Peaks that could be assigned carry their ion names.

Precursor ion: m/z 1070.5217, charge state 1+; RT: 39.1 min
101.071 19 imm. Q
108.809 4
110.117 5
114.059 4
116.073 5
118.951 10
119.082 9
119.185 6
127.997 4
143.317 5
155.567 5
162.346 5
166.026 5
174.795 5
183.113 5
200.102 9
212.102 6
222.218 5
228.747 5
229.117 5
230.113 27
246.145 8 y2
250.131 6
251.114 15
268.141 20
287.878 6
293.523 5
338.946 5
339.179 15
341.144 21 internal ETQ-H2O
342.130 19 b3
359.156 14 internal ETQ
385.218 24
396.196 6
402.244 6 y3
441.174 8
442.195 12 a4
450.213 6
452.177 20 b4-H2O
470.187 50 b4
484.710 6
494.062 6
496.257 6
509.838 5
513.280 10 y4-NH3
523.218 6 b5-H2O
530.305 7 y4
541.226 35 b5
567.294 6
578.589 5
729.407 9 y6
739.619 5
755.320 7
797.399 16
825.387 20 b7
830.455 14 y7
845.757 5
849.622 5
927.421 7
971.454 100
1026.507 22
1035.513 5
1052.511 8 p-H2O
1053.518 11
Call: (-17.03)-QETQAQRQV, almost certain, 99%
Mods: cyclisation to pyroglutamate on the N-terminus
Monoisotopic mass: 1069.5152 Da
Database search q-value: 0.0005
From protein: Myeloid cell nuclear differentiation antigen (MNDA, P41218)
Residues: 192-200
Taxon: Homo sapiens
Precursor neutral mass: 1069.514 Da

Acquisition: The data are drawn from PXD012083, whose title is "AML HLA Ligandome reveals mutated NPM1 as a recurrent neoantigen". The origin of the sample is Homo sapiens. Peptides analyzed as is, no protease digest. Fragmentation technique: HCD.